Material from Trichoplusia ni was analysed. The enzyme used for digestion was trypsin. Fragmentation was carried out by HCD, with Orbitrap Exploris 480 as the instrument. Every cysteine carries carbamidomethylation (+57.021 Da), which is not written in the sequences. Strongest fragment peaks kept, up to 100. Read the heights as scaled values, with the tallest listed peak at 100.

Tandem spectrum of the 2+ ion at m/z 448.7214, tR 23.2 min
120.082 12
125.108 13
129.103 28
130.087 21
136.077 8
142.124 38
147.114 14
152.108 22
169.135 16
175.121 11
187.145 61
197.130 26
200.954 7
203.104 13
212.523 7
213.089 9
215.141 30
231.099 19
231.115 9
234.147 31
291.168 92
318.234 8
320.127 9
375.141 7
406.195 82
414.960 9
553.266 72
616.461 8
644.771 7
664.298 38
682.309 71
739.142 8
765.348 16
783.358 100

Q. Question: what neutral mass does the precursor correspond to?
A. By the relation M = (m/z − 1.00728) × 2, M is 895.428 Da.

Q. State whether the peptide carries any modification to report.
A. Yes. Reportable: deamidation on N5.

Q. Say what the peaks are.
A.
- 147.114: y1
- 234.147: y2
- 291.168: y3
- 406.195: y4
- 553.266: y5
- 682.309: y6
- 783.358: y7
- 215.141: b2
- 129.103: y1-H2O
- 130.087: y1-NH3
- 664.298: y6-H2O
- 765.348: y7-H2O
- 197.130: b2-H2O
- 187.145: a2
- 203.104: internal-TE-CO
- 213.089: internal-TE-H2O
- 231.099: internal-TE
- 320.127: internal-FN(+0.98)G
- 120.082: imm F

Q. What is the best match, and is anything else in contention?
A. LTEFN(+0.98)GSK, 99%

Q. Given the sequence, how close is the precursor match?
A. With a calculated m/z of 448.7216, the error comes to -0.5 ppm.

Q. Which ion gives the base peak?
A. m/z 783.358 is identified as y7, representing the last 7 residues (TEFNGSK), charge 1+.

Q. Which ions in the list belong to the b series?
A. b2.

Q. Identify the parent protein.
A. Replication protein A subunit (LOC113498438, A0A7E5W1Q7), residues 368 to 375.